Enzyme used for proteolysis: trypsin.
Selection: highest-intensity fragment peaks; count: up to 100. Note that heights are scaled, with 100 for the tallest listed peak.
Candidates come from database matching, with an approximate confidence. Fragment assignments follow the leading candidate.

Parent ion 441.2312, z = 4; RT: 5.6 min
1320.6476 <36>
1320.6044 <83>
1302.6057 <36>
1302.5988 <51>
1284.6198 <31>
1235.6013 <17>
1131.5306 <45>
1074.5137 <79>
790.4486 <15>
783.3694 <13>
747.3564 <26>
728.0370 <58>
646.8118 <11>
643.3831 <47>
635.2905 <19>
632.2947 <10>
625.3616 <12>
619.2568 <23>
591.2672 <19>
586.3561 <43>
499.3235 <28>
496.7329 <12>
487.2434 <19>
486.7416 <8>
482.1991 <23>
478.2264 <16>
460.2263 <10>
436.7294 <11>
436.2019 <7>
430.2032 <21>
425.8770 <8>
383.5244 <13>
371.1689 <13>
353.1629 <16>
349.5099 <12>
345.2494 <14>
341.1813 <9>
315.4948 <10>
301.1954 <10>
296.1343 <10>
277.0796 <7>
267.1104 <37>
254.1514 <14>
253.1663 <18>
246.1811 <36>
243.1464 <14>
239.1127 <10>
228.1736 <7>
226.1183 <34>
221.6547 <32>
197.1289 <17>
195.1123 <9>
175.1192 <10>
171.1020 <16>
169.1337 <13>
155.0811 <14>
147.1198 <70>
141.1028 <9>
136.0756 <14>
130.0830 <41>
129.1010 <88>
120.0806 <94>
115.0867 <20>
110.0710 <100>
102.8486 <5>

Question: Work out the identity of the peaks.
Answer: 246.1811 -> y2; 345.2494 -> y3; 221.6547 -> y4²⁺; 499.3235 -> y5; 586.3561 -> y6; 643.3831 -> y7; 790.4486 -> y8; 267.1104 -> b2; 482.1991 -> b4; 619.2568 -> b5; 747.3564 -> b6; 486.7416 -> b8²⁺; 632.2947 -> b11²⁺; 1320.6044 -> b12; 129.1010 -> y1-H2O; 625.3616 -> y7-H2O; 478.2264 -> b8-NH3²⁺; 1302.5988 -> b12-H2O; 239.1127 -> a2; 591.2672 -> a5; 436.7294 -> precursor-H2O⁴⁺; 155.0811 -> internal-GP; 169.1337 -> internal-PV-CO; 197.1289 -> internal-PV; 226.1183 -> internal-PQ; 254.1514 -> internal-GPV; 341.1813 -> internal-SGPV; 110.0710 -> H immonium; 120.0806 -> F immonium

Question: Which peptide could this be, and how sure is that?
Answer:
  HESQHKPQFGSGPVVK [almost certain]

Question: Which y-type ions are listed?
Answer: y2, y3, y4, y5, y6, y7 and y8.

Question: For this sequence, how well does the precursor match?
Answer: From the calculated m/z, 441.2312, an error of -0.1 ppm follows.

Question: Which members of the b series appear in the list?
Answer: b2, b4, b5, b6, b8, b11 and b12.

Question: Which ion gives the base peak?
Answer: The annotation at m/z 110.0710 is H immonium, which stands for the immonium ion of histidine.